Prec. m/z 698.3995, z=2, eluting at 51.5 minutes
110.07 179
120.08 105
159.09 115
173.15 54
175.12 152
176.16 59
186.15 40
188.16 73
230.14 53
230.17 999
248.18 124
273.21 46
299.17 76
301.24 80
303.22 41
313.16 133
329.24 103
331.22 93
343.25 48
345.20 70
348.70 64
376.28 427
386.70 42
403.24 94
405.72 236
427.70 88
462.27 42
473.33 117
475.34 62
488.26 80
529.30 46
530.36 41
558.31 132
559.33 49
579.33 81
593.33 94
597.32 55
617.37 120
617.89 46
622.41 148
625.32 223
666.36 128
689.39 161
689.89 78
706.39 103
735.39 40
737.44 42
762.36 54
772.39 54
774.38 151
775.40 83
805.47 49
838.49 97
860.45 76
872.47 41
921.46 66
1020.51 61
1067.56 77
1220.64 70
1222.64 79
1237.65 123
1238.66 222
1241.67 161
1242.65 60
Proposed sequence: (tmt)-VNDTDFVK(tmt) (confidence 99%)
Mods: a TMT 6/10/11-plex tag on the N-terminus and a TMT 6/10/11-plex tag on K8
Matched intensity: 38%
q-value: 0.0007
Protein: Zinc finger protein 518A (Znf518a, B2RRF6)
Residues: 500-507
Residues whose order the peaks leave open: N2-D3
Fragment ions:
imm F	120.08
intact tag	230.17
a1	301.24
b1	329.24
y1	376.28
y2	475.34
b3	558.31
y3	622.41
prec-H2O++	689.39
prec-NH3++	689.89
y4	737.44
b5	774.38
y5	838.49
y7	1067.56

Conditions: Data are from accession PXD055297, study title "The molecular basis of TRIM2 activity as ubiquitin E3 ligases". Species in the dataset: Homo sapiens and Mus musculus. The sample: method: TMT isobaric labelling, high pH reversed-phase fractionation, nanoLC-MS/MS DDA; fraction: fraction 10. The sample was digested using trypsin. Fragmentation technique: HCD.